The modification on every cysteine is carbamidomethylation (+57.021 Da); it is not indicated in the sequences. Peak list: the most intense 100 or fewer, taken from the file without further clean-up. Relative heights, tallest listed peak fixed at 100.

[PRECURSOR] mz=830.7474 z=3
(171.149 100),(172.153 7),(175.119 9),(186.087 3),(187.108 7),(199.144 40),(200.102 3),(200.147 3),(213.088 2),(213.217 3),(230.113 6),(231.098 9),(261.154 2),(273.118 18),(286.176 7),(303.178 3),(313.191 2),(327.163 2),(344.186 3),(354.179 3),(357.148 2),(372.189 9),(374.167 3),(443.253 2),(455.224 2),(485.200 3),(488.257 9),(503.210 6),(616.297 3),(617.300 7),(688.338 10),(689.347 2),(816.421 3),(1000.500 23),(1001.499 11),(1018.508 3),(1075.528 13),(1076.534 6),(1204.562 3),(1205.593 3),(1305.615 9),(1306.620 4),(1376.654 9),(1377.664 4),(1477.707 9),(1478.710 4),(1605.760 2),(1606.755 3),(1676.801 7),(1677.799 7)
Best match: VVSGQTEISQTATEGWKAENAQR
ID confidence: strong
PTMs: none | Formula: C104H168N32O39 | Bonds covered: 8 of 22 | Source protein: Sugar ABC transporter substrate-binding protein (xylF, A0A4Y4BA09) | Location: 212-234 | Measured neutral mass: 2489.220 Da
Ions assigned:
ion	m/z
a2	171.149
a2 M+1	172.153
y1	175.119
internal GQ	186.087
internal VS	187.108
b2	199.144
internal AQ	200.102
b2 M+1	200.147
internal TE-H2O	213.088
internal QT	230.113
internal TE	231.098
internal SGQ	273.118
b3	286.176
y2	303.178
internal VSGQ	372.189
internal SGQT	374.167
y4	488.257
y5	617.300
y6	688.338
y6 M+1	689.347
y15	1676.801
y15 M+1	1677.799

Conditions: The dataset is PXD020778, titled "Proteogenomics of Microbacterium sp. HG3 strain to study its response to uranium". The sample derives from Microbacterium sp. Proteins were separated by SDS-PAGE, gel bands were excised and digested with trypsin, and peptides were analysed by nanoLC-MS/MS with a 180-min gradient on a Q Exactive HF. Protease used: trypsin. MS used: Q Exactive HF.